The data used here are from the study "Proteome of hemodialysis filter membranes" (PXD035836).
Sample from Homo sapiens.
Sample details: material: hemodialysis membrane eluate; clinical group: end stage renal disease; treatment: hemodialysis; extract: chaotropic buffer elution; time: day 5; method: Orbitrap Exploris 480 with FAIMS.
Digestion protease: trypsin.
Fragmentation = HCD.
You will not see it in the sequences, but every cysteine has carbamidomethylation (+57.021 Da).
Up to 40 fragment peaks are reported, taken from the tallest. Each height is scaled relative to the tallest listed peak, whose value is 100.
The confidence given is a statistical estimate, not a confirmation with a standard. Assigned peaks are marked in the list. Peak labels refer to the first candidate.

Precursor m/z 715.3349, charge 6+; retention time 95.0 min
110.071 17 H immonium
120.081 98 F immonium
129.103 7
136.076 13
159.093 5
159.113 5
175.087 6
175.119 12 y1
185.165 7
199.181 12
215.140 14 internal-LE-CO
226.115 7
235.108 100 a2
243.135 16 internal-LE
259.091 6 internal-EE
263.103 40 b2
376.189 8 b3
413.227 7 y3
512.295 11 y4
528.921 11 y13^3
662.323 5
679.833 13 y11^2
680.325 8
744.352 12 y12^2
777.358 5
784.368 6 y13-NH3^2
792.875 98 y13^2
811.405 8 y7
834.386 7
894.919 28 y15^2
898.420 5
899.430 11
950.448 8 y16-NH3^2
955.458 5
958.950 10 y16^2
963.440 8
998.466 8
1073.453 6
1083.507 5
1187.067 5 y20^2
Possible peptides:
* DFLEELEESRGVMEHLEQQAQGFPEEFRDSPDVTHR (confidence 90%)
Error: +1.1 ppm
Share of listed intensity explained: 80%
Protein match: Spectrin beta chain, erythrocytic (SPTB, P11277)